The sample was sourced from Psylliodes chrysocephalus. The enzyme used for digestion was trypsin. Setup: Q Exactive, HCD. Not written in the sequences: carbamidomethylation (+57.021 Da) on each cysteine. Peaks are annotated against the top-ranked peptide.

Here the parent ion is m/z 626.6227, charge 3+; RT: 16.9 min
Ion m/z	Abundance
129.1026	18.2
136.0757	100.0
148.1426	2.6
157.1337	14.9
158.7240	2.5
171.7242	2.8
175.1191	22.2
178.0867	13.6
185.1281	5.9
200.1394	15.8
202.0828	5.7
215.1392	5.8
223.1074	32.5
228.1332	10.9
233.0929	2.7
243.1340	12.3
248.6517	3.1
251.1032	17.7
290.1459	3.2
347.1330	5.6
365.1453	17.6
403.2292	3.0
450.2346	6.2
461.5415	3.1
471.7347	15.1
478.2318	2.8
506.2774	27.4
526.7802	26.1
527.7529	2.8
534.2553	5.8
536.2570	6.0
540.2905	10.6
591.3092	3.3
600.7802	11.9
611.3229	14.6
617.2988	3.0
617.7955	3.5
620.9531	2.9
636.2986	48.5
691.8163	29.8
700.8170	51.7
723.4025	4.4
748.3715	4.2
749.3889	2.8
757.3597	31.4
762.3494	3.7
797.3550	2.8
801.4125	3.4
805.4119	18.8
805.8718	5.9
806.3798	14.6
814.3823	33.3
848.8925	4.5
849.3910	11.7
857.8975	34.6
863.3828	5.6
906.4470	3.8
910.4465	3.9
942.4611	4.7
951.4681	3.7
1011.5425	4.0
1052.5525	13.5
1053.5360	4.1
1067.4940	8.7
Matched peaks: 175.1191 y1, 290.1459 y2, 403.2292 y3, 540.2905 y4, 611.3229 y5, 748.3715 y6, 805.4119 y7, 942.4611 y8, 471.7347 y8++, 536.2570 y9++, 600.7802 y10++, 636.2986 y11++, 700.8170 y12++, 757.3597 y13++, 814.3823 y14++, 857.8975 y15++, 251.1032 b2, 365.1453 b3, 478.2318 b4, 527.7529 y9-NH3++, 691.8163 y12-H2O++, 805.8718 y14-NH3++, 848.8925 y15-H2O++, 849.3910 y15-NH3++, 233.0929 b2-H2O, 347.1330 b3-H2O, 223.1074 a2, 450.2346 a4, 620.9531 p-NH3+++, 200.1394 internal NL-CO, 202.0828 internal SN, 215.1392 internal LE-CO, 228.1332 internal NL, 243.1340 internal LE, 136.0757 immonium Y
Possible identities:
- YSNLEAEEHGHAHLDR, probability 0.99
PTMs: none; Chemical formula: C79H116N26O28; Share of listed intensity explained: 74%; Cleavages seen: 15 of 15; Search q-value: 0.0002; Protein match: Endoplasmic reticulum transmembrane protein (PSYICH_LOCUS13685, A0A9P0D318); Measured neutral mass: 1876.846 Da; Stretches of unproven order: none